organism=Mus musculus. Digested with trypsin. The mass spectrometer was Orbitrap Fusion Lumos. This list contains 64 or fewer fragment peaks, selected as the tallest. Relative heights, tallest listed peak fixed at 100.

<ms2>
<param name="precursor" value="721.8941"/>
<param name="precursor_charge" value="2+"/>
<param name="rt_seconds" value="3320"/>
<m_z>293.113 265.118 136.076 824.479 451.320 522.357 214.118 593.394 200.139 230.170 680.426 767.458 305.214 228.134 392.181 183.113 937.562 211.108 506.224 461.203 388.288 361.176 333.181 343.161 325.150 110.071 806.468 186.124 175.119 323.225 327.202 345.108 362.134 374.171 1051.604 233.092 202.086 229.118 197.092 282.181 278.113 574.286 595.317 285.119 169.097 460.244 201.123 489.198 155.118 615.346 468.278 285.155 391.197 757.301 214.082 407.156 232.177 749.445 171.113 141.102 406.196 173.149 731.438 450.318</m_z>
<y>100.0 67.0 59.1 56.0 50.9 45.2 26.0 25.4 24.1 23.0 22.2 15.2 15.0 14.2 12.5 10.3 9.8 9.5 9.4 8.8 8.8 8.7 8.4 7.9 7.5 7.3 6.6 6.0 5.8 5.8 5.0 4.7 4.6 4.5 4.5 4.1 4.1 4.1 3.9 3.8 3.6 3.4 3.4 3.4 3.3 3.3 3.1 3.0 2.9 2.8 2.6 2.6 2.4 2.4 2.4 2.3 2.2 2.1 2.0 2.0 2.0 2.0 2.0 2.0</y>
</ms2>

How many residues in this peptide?
Peptide length = 11 residues.

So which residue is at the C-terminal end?
Lysine, i.e. K.

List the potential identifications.
YEVNIGSSAAK[+304.2071] - 99%

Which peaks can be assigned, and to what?
- immonium Y, 136.076
- internal IG, 171.113
- internal VN-CO, 186.124
- internal NI-CO, 200.139
- internal EV-CO, 201.123
- internal EV-H2O, 211.108
- internal VN, 214.118
- internal NI, 228.134
- internal EV, 229.118
- a2, 265.118
- internal NIG, 285.155
- b2, 293.113
- cleaved tag, 305.214
- internal EVN-H2O, 325.150
- internal VNI, 327.202
- internal EVN, 343.161
- b3-H2O, 374.171
- b3, 392.181
- y1, 451.320
- b4-NH3, 489.198
- b4, 506.224
- y2, 522.357
- y3, 593.394
- y4, 680.426
- y5-H2O, 749.445
- y5, 767.458
- y6-H2O, 806.468
- y6, 824.479
- y7, 937.562
- y8, 1051.604

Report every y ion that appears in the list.
y1, y2, y3, y4, y5, y6, y7 and y8.

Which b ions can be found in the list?
b2, b3 and b4.

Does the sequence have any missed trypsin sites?
Zero.